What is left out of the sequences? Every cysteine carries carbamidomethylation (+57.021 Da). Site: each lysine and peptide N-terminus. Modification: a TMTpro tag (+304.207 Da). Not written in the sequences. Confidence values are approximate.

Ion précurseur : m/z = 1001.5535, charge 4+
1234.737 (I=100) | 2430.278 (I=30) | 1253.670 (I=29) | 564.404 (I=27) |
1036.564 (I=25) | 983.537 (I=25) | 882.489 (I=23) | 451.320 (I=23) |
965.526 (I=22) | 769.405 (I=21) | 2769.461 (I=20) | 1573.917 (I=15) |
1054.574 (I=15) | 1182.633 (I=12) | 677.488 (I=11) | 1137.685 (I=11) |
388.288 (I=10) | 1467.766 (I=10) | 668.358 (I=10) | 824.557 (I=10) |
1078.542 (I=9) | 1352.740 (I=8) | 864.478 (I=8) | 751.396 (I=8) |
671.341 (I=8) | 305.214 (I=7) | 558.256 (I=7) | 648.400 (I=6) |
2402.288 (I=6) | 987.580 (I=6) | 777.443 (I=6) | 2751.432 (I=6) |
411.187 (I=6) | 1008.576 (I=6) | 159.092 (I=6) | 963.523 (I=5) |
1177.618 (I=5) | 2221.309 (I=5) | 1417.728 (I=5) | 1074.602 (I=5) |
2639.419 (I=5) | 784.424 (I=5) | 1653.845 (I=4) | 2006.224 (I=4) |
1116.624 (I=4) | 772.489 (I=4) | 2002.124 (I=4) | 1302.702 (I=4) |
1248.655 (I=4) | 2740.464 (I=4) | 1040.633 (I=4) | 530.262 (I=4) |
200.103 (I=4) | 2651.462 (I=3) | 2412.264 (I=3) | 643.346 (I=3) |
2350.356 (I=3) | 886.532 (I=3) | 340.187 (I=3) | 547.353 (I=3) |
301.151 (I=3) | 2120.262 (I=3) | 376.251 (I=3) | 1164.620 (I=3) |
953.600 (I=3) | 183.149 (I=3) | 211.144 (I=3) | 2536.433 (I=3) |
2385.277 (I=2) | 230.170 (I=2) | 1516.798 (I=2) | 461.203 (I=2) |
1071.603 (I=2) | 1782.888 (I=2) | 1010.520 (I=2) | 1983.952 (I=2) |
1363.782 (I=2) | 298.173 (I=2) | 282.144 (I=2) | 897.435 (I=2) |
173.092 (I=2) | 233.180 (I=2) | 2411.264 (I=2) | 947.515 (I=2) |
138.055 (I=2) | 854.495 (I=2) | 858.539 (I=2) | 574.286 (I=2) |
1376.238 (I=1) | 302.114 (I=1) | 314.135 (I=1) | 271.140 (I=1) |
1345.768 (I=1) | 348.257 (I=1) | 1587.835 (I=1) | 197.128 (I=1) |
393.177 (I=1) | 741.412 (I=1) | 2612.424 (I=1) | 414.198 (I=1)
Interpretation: AEYTLTAQAVDWETNKPLEPPSEFIIK
Estimated confidence: confident
Modified residues: only the fixed ones; Chemical formula: C166[13C]21H291N35[15N]6O54; Calculated monoisotopic mass: 4002.1812 Da; Explained intensity: 84%; Cleavages seen: 24 of 26; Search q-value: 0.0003; From protein: Cadherin-8 (Cdh8, O54800); Organism: Rattus norvegicus; Precursor neutral mass: 4002.185 Da; Stretches of unproven order: E2-Y3, P17-L18
Fragment annotation:
m/z 159.092: immonium W
m/z 173.092: int TA
m/z 183.149: int PL-28
m/z 200.103: int AQ
m/z 211.144: int PL
m/z 271.140: int AQA
m/z 282.144: int PPS
m/z 301.151: int TAQ
m/z 302.114: int DW
m/z 305.214: tag ion
m/z 314.135: int PSE
m/z 340.187: int PLE
m/z 348.257: a1
m/z 376.251: b1
m/z 411.187: int EPPS
m/z 414.198: int QAVD
m/z 451.320: y1
m/z 461.203: int PSEF
m/z 547.353: int NK
m/z 558.256: int PPSEF
m/z 564.404: y2
m/z 574.286: int PSEFI
m/z 648.400: int TNK
m/z 668.358: b3
m/z 671.341: int PPSEFI
m/z 677.488: y3
m/z 741.412: a4
m/z 751.396: b4-18
m/z 769.405: b4
m/z 772.489: int KPLE
m/z 777.443: int ETNK
m/z 824.557: y4
m/z 854.495: a5
m/z 864.478: b5-18
m/z 882.489: b5
m/z 953.600: y5
m/z 965.526: b6-18
m/z 983.537: b6
m/z 1036.564: b7-18
m/z 1040.633: y6
m/z 1054.574: b7
m/z 1137.685: y7
m/z 1164.620: b8-18
m/z 1182.633: b8
m/z 1234.737: y8
m/z 1253.670: b9
m/z 1345.768: y9-18
m/z 1352.740: b10
m/z 1363.782: y9
m/z 1376.238: b19-18^2+
m/z 1467.766: b11
m/z 1516.798: b22-18^2+
m/z 1573.917: y11
m/z 1653.845: b12
m/z 1782.888: b13
m/z 2006.224: y12
m/z 2120.262: y13
m/z 2221.309: y14
m/z 2350.356: y15
m/z 2402.288: a16
m/z 2412.264: b16-18
m/z 2430.278: b16
m/z 2536.433: y16
m/z 2651.462: y17
m/z 2751.432: b19-18
m/z 2769.461: b19

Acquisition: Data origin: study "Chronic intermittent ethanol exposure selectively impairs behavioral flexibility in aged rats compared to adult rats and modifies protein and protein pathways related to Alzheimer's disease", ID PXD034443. Organism of origin: Rattus norvegicus. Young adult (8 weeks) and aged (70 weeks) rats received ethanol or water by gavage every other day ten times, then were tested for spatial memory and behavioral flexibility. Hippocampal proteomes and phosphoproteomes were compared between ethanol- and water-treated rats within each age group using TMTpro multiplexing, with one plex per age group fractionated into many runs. The sample: material: hippocampus; time: aged (70 weeks old at start); tmt mix: ethanol gavage and water gavage rats; fraction: 2. Proteins were proteolysed with trypsin. The spectra were recorded on Q Exactive HF.